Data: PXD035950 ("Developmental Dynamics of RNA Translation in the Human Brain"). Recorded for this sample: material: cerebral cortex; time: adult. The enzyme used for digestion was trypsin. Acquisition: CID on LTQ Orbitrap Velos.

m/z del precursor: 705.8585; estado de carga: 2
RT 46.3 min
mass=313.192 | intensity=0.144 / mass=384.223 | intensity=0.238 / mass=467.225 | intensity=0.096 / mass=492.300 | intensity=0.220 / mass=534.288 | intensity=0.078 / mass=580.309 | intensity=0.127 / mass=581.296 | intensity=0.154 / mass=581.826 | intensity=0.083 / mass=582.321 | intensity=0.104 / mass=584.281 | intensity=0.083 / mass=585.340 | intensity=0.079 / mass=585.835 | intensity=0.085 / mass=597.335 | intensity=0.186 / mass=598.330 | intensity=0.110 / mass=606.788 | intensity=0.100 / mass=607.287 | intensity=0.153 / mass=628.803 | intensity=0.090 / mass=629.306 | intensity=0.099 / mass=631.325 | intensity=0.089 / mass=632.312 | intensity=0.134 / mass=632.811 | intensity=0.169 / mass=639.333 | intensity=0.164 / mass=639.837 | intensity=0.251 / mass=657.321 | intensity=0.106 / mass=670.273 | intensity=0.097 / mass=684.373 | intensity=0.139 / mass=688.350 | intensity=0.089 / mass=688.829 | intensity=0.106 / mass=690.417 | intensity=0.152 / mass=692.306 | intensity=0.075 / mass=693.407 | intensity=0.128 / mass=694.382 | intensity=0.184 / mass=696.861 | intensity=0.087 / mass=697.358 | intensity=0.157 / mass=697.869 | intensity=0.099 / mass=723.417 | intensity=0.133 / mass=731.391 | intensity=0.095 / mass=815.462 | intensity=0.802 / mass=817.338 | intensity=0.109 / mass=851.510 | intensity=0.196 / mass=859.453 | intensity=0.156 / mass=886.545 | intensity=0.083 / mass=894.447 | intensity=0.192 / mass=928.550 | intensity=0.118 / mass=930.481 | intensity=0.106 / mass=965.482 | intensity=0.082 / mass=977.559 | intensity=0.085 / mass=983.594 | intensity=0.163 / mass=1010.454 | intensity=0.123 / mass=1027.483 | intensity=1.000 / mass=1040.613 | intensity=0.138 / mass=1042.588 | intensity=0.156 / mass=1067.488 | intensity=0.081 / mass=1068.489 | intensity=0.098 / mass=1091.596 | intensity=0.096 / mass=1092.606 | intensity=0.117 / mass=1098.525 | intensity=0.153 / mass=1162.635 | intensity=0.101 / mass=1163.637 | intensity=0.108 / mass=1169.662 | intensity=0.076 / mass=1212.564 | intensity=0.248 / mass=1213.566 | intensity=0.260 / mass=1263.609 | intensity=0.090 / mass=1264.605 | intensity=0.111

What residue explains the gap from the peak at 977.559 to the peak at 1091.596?
The gap is 114.037, which matches asparagine (N), residue mass 114.043.

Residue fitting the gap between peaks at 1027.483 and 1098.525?
Gap 71.042: alanine (A), residue mass 71.037.

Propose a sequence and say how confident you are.
VVNAPIFHVNADD
Confidence: 99%

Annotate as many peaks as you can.
| m/z | ion |
|---|---|
| 670.273 | y6 |
| 817.338 | y7 |
| 1027.483 | y9 |
| 1098.525 | y10 |
| 1212.564 | y11 |
| 606.788 | y11^2+ |
| 313.192 | b3 |
| 384.223 | b4 |
| 977.559 | b9 |
| 1091.596 | b10 |
| 1162.635 | b11 |
| 581.826 | b11^2+ |
| 639.333 | b12^2+ |
| 1010.454 | y9-17 |
| 723.417 | b7-18 |
| 696.861 | parent-18^2+ |
| 639.837 | b12^2+ M+1 |
| 1092.606 | b10 M+1 |
| 1163.637 | b11 M+1 |
| 1213.566 | y11 M+1 |

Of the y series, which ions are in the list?
y6, y7, y9, y10 and y11.

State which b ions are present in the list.
b3, b4, b9, b10, b11 and b12.